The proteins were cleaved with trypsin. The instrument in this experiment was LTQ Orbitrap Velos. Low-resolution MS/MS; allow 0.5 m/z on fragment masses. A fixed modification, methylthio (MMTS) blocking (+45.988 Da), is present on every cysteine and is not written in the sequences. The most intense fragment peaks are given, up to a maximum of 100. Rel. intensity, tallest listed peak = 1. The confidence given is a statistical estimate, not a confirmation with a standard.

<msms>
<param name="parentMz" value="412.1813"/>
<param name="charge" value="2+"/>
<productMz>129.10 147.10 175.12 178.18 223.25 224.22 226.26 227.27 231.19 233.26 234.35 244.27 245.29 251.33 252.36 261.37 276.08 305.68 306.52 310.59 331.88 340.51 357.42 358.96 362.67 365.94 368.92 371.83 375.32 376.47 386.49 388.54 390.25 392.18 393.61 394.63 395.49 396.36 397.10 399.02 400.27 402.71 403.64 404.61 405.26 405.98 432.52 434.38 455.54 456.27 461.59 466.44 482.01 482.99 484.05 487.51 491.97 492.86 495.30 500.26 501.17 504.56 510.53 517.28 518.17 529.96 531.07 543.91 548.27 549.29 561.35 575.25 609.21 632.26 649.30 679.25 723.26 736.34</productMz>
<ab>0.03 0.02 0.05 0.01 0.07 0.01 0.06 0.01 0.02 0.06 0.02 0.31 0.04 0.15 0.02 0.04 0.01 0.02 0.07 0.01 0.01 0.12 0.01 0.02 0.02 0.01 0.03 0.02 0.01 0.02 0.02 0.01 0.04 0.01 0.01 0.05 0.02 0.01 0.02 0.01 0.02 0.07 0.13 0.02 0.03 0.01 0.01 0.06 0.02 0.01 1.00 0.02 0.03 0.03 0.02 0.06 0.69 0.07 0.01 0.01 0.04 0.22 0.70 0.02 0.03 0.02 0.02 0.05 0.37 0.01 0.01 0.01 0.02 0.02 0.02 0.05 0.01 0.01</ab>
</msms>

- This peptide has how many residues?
  Its length is 7 residues.

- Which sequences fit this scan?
  SGMNQMR [0.99]

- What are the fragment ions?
  175.12: y1; 340.51: y5++; 390.25: b4; 434.38: y3; 501.17: b5-NH3; 518.17: b5; 548.27: y4; 549.29: y4 13C; 632.26: b6-NH3; 679.25: y5

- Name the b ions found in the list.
  b4 and b5.

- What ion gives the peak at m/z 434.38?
  It is y3 at m/z 434.38: the last 3 residues (QMR), charge 1+.

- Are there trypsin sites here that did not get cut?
  No site was missed.